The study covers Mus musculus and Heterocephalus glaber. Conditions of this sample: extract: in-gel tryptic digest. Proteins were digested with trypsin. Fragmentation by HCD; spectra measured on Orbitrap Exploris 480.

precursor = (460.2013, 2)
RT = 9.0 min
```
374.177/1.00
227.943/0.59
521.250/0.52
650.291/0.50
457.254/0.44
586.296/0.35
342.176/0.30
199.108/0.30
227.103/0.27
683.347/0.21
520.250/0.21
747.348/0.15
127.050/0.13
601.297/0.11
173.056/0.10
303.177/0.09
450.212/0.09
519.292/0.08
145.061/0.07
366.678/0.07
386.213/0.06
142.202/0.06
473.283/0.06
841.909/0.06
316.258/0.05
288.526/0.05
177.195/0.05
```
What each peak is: 303.177 y3, 450.212 y4, 521.250 y5, 650.291 y6, 747.348 y7, 374.177 y7 2+, 173.056 b2, 386.213 y4-CH4SO, 457.254 y5-CH4SO, 586.296 y6-CH4SO, 683.347 y7-CH4SO, 342.176 y7-CH4SO 2+, 145.061 a2, 199.108 int. PE-CO, 227.103 int. PE
Leading candidate: GDPEAM(ox)AGR
Assignment confidence: 0.99
Modified residues: oxidation on M6
Molecular formula: C35H58N12O15S
Calculated mass: 918.3865 Da
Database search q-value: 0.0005